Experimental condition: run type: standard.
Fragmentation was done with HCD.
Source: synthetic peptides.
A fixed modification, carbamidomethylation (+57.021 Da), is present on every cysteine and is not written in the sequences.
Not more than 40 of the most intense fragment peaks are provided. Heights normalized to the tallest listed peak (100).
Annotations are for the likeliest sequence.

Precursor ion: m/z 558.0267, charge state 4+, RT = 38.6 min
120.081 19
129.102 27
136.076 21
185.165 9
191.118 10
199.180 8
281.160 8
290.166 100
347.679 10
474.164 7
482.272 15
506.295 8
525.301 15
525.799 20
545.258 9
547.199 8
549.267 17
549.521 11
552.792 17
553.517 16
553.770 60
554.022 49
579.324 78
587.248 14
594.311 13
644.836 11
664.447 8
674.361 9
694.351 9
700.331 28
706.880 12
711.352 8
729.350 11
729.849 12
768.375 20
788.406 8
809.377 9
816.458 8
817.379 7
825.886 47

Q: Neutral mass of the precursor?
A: Result 2228.078 Da; calc: (m/z − 1.00728) × 4.

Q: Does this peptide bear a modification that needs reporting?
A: The answer is no.

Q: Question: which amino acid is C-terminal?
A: K, that is, lysine.

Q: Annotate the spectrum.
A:
482.27: y(4)
579.32: y(5) +P
290.17: y(5) 2+
694.35: y(6) +D
347.68: y(6) 2+
809.38: y(7) +D
711.35: y(18) 3+
474.16: b(4)
587.25: b(5) +L
700.33: b(6) +L
552.79: b(9) 2+ +KYL
768.38: b(13) 2+
825.89: b(14) 2+ +D
129.10: y(1)-H2O
281.16: y(5)-H2O 2+
594.31: b(10)-H2O 2+
644.84: b(11)-H2O 2+
817.38: b(14)-NH3 2+
553.77: parent-NH3 4+
506.30: int(KYLT)
136.08: immonium Y
554.02: parent-NH3 4+ iso1

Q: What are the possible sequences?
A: PCSELLKYLTTNDDPPHTK
How sure: 99%
Not ruled out: none found